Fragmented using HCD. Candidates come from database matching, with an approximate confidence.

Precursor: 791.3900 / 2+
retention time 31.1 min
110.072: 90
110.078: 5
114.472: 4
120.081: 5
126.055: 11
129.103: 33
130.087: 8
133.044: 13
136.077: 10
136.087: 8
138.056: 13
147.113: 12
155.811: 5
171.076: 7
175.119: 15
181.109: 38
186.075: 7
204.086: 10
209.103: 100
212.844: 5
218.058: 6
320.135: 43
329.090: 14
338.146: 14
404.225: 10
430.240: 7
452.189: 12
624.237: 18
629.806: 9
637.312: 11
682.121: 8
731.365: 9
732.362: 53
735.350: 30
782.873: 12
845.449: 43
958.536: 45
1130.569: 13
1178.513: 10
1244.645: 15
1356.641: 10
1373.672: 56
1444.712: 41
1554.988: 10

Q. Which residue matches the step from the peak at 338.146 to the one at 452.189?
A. The gap amounts to 114.043; the matching residue is asparagine (N) at residue mass 114.043.

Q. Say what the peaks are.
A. 175.119 -> y1 | 404.225 -> y3 | 732.362 -> y6 | 845.449 -> y7 | 958.536 -> y8 | 1130.569 -> y10 | 1373.672 -> y12 | 1444.712 -> y13 | 209.103 -> b2 | 338.146 -> b3 | 452.189 -> b4 | 624.237 -> b6 | 1356.641 -> y12-NH3 | 320.135 -> b3-H2O | 181.109 -> a2 | 782.873 -> precursor-NH3++ | 110.072 -> H immonium

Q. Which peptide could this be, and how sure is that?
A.
- HAENGDIIAQEQTR [good]

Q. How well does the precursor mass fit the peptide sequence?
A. Referenced to the computed m/z of 791.3844, the error is +7.0 ppm.

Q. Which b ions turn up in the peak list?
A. b2, b3, b4 and b6.

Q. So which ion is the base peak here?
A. The ion b2 accounts for m/z 209.103: the first 2 residues (HA), charge 1+.

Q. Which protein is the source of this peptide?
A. Dihydropyrimidinase-related protein 3 (DPYSL3, Q14195), residues 198 to 211.